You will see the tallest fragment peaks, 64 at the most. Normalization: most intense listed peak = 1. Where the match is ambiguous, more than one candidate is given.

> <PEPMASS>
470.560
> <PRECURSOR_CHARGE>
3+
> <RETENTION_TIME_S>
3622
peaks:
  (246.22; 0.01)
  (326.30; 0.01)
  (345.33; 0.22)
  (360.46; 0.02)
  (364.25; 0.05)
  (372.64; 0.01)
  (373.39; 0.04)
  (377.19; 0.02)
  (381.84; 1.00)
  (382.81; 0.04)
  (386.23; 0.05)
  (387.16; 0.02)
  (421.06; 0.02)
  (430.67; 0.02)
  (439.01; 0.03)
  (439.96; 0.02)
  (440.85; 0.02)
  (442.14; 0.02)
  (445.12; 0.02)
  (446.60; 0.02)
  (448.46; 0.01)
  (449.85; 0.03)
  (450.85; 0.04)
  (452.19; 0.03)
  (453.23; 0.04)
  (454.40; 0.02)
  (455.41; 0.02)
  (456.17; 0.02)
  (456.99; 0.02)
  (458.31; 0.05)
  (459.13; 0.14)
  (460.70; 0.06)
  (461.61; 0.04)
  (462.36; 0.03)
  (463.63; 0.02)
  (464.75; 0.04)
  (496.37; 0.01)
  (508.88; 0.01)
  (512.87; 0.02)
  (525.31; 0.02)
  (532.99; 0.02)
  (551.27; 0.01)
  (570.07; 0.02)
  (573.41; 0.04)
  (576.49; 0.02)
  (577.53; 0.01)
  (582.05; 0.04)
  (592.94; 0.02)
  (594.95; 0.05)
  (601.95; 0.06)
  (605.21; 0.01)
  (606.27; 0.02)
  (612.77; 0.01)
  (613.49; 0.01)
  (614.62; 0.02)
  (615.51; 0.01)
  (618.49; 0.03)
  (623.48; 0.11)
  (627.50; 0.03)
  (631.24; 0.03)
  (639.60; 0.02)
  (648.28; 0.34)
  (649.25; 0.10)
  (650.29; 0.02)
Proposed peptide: FGGDRDGYRGGPR (prob. 0.85); another sequence or form (prob. 0.15)
PTMs: none; Theoretical neutral mass: 1408.6596 Da; Matched intensity: 44%; Bonds covered: 2 of 12; Precursor neutral mass: 1408.658 Da
Peaks accounted for:
  381.84 y(7)^2
  386.23 y(4)
  387.16 y(4) iso1
  648.28 b(6)
  649.25 b(6) iso1

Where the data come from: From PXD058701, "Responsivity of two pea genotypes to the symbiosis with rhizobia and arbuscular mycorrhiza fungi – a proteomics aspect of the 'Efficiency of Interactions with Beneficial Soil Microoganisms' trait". Sample species: Lathyrus oleraceus. The study compares root proteome responses of a highly symbiotically responsive pea genotype (k-8274) and a low-responsive genotype (k-3358) grown in non-sterile soil. Plants were left uninoculated, given mineral nitrogen, inoculated with rhizobia, or co-inoculated with rhizobia and arbuscular mycorrhizal fungi, and roots were harvested after four weeks. This deposit holds only a subset of runs (control and rhizobia plus AMF). Recorded for this sample: strain: k-8274 (cv. Vendevil, highly responsive); material: root; treatment: Rhizobium leguminosarum bv. viciae RCAM 1026 + arbuscular mycorrhizal fungi; time: 4 weeks growth; medium: non-sterile soil. Digested with trypsin. Instrument = LTQ Orbitrap; fragmentation = CID. Expect fragment mass errors of up to 0.5 m/z.